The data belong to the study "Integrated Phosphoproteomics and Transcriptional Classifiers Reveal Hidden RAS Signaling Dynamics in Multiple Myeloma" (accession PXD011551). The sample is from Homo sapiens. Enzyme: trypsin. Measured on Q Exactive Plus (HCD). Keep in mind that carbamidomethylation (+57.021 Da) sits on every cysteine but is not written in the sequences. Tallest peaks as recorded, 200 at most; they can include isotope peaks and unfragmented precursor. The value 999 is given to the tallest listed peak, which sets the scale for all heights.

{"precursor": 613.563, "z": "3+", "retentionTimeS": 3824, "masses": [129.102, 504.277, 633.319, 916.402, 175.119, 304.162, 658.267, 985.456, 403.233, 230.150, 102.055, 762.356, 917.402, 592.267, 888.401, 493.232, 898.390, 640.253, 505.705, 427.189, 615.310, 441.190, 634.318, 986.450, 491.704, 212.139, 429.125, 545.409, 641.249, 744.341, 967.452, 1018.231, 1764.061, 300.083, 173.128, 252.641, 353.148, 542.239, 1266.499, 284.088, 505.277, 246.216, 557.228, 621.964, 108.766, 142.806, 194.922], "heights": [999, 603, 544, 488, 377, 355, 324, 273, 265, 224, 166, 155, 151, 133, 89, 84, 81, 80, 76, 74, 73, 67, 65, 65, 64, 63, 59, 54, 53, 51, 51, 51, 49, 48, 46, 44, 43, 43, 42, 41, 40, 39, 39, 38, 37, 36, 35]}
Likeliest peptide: TKDDS(ph)EPS(ph)GEETVER 95%
Bonds covered: 7 of 14
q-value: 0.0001
Protein: Inositol 1,4,5-triphosphate receptor associated 2 (IRAG2, Q12912)
Taxon: Homo sapiens
Matched peaks: 102.06 imm(E), 175.12 y_1, 212.14 b_2-H2O, 230.15 b_2, 252.64 y_4++, 304.16 y_2, 403.23 y_3, 493.23 y_9-H3PO4++, 504.28 y_4, 505.28 y_4 isotope, 615.31 y_5-H2O, 633.32 y_5, 634.32 y_5 isotope, 658.27 b_6-H3PO4, 762.36 y_6, 888.40 y_8-H3PO4, 985.46 y_9-H3PO4, 986.45 y_9-H3PO4 isotope